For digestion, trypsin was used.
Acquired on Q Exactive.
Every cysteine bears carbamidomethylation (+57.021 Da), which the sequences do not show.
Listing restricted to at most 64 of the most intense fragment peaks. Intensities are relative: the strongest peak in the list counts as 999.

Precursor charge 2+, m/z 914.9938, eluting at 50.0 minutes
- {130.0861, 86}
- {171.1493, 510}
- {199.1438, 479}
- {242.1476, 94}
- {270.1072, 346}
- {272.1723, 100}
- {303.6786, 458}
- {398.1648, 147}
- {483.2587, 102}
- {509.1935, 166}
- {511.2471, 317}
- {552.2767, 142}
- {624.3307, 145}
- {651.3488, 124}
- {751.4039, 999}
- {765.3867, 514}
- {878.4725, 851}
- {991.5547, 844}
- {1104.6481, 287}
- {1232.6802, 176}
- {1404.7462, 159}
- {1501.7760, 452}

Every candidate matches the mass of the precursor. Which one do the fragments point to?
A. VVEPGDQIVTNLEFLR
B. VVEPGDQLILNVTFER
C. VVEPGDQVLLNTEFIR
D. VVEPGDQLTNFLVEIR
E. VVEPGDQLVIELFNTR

B
Matched b and y ions per candidate: 7 for A, 9 for B, 6 for C, 7 for D and 7 for E.

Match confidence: 0.99
Ions assigned: y13(2+) 751.4039 | y7 878.4725 | y8 991.5547 | y6 765.3867 | a2 171.1493 | b2 199.1438 | PGD internal 270.1072 | PGDQL internal 511.2471 | y9 1104.6481 | y12 1404.7462 | PGDQ internal 398.1648 | PGDQLI internal 624.3307 | y4 552.2767 | y5 651.3488 | QL internal 242.1476